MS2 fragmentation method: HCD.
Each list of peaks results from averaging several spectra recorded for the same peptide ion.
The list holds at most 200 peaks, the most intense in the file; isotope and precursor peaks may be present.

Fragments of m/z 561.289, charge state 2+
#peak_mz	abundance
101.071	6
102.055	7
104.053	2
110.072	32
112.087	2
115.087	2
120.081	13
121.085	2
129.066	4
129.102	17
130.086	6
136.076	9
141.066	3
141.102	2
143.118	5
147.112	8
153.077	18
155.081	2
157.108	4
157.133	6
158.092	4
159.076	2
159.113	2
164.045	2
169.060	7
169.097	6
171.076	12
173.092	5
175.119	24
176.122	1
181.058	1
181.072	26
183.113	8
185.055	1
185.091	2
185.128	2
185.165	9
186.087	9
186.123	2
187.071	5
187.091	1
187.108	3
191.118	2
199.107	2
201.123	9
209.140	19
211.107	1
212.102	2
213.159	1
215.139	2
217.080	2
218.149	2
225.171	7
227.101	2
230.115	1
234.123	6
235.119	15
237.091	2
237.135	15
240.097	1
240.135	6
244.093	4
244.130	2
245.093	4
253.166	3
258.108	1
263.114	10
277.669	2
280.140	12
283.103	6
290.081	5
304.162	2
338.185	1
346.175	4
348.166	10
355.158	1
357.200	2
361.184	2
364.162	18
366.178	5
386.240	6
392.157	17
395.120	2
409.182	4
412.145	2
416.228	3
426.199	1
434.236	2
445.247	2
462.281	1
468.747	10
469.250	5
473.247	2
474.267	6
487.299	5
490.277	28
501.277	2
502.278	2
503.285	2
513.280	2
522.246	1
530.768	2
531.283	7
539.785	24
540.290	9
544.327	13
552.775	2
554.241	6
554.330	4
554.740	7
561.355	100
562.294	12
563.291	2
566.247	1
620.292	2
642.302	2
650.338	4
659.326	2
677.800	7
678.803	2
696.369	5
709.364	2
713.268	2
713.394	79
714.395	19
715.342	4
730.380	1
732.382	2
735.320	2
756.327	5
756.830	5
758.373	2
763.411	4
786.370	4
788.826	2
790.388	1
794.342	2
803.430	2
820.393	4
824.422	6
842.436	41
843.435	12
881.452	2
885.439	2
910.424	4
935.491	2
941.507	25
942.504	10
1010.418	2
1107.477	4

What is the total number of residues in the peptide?
Its length is 9 residues.

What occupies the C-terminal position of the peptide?
R, that is, arginine.

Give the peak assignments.
175.119 → y1
487.299 → y4
713.394 → y6
357.200 → y6^2
842.436 → y7
941.507 → y8
181.072 → b1
280.140 → b2
409.182 → b3
157.108 → y1-H2O
158.092 → y1-NH3
696.369 → y6-NH3
824.422 → y7-H2O
153.077 → a1
552.775 → parent-NH3^2
355.158 → int PEQ
426.199 → int PEQA
101.071 → Imm-Q
102.055 → Imm-E
110.072 → Imm-H
112.087 → Imm-R-NH3
176.122 → y1 isotope
714.395 → y6 isotope
843.435 → y7 isotope
942.504 → y8 isotope

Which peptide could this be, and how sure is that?
(+43.01)-HVEPEQALR, probability 0.99